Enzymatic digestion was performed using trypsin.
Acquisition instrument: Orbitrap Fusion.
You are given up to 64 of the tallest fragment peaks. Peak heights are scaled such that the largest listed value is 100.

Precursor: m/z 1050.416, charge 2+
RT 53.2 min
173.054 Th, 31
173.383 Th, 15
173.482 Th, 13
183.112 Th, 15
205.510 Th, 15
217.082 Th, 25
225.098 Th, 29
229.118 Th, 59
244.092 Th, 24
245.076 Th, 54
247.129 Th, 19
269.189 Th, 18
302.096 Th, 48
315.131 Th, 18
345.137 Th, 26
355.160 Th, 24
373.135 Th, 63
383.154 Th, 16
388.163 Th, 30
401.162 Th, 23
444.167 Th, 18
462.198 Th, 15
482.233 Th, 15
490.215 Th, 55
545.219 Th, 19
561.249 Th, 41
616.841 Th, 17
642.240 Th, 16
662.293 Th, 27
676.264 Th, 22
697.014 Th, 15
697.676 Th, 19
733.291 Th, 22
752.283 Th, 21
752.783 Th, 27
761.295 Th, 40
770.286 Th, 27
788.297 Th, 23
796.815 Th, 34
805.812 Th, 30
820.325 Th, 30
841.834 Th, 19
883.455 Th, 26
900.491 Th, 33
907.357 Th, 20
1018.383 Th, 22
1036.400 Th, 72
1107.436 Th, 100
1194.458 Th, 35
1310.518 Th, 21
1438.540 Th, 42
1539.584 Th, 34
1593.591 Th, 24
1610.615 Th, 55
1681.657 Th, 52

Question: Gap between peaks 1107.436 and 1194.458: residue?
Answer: Spacing 87.022 -> serine (S), residue mass 87.032.

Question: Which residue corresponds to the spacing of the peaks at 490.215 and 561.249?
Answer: A difference of 71.034 is observed; it matches alanine (A), residue mass 71.037.

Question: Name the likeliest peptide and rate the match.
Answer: SHYSSNGSSEASDETAAGDEV [almost certain]

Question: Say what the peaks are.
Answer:
mz,ion
173.05,internal-GD
217.08,internal-SE
225.10,b2
229.12,y2-H2O
244.09,internal-AGD
245.08,internal-DE
247.13,y2
302.10,internal-GDE
315.13,internal-AAGD
373.14,internal-AGDE
388.16,b3
401.16,y4-H2O
490.22,y5
545.22,b11-H2O^2
561.25,y6
662.29,y7
676.26,b6
733.29,b7
761.30,b15-H2O^2
770.29,b15^2
796.82,b16-H2O^2
805.81,b16^2
820.33,b8
907.36,b9
1018.38,b10-H2O
1036.40,b10
1107.44,b11
1194.46,b12
1438.54,b14
1539.58,b15
1593.59,b16-NH3
1610.62,b16
1681.66,b17